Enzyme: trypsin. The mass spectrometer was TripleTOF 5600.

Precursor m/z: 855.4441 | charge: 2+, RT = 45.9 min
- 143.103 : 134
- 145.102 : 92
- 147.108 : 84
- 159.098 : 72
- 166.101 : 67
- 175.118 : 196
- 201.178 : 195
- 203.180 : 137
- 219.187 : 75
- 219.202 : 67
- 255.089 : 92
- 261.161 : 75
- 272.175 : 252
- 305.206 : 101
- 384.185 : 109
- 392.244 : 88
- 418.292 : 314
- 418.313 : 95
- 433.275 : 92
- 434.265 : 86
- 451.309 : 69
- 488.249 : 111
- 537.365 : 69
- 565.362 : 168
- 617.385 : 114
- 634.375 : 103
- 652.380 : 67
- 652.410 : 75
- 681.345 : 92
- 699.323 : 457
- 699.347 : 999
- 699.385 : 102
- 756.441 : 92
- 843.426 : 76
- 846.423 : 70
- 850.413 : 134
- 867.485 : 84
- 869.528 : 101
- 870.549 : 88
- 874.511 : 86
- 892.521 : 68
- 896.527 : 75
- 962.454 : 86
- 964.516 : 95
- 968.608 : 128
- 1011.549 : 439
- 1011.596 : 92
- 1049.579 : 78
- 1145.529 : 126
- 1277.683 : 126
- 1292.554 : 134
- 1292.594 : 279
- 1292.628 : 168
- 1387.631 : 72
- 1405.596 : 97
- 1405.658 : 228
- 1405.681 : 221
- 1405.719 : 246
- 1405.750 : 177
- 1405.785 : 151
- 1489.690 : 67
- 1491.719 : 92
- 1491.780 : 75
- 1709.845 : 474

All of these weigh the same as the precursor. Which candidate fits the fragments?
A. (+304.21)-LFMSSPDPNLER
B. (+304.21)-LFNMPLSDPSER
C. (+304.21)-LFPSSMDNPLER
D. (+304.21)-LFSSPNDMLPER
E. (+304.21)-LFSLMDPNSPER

(+304.21)-LFSLMDPNSPER, candidate E. Matching the b and y ions to the spectrum gives 5 for A, 6 for B, 5 for C, 5 for D and 9 for E.

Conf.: very high
Labelled peaks:
175.118: y1
488.249: y4
699.347: y6
1145.529: y10
1292.594: y11
418.292: b1
565.362: b2
896.527: b5
1011.549: b6
384.185: y3-NH3
634.375: b3-H2O
1292.628: b9-NH3
537.365: a2